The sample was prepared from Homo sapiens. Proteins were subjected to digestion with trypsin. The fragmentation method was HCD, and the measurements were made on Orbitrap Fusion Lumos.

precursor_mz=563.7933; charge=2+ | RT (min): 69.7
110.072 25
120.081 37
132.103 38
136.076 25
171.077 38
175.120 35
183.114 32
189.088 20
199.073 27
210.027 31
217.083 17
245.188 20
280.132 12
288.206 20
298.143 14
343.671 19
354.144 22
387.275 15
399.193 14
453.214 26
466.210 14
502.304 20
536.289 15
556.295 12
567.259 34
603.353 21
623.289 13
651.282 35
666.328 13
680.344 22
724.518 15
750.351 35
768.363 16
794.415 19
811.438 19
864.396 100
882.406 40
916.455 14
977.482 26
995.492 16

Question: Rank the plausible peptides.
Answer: ESVTDHVNLI, probability 0.99

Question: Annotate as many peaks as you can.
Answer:
ion	m/z
y1	132.10
y2	245.19
y7	811.44
b2	217.08
b7	768.36
b8	882.41
b9	995.49
y7-NH3	794.42
b2-H2O	199.07
b3-H2O	298.14
b4-H2O	399.19
b6-H2O	651.28
b7-H2O	750.35
b8-H2O	864.40
b9-H2O	977.48
a2	189.09
int TDH	354.14
int VTDH	453.21
int DHVN	466.21
imm. H	110.07

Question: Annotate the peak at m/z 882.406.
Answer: At m/z 882.406 the ion is b8, which denotes the first 8 residues (ESVTDHVN), charge 1+.

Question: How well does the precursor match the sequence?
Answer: Calculated m/z 563.7906 implies an error of +4.8 ppm.